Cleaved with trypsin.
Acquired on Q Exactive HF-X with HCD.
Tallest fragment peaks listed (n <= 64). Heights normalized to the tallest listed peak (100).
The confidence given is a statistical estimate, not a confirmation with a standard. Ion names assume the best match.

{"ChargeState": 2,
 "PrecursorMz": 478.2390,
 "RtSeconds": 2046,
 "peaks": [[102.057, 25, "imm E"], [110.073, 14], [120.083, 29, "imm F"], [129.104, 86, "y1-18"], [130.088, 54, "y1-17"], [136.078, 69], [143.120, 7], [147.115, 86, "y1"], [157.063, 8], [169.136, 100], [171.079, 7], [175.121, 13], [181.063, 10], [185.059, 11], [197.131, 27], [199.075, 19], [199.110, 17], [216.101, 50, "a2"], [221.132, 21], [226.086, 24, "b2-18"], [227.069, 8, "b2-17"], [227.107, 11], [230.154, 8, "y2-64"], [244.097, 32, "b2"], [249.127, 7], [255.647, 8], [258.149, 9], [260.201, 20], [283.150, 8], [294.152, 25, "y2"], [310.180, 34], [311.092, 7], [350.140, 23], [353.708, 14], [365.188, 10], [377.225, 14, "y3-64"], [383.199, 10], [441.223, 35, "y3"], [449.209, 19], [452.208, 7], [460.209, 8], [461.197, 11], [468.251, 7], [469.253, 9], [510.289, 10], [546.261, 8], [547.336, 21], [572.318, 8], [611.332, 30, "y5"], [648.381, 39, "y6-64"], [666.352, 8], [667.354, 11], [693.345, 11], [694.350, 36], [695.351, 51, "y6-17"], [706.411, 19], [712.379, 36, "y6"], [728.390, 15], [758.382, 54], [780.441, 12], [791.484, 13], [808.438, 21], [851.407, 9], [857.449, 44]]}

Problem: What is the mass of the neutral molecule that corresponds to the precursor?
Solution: Evaluating 2 × (m/z − 1.00728) gives 954.463 Da.

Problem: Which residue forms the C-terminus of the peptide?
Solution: Lysine [K].

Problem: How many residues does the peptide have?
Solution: Its length is 8 residues.

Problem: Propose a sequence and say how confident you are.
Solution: NETGIFM(+15.99)K
Reliability: 99%

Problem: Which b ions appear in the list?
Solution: b2.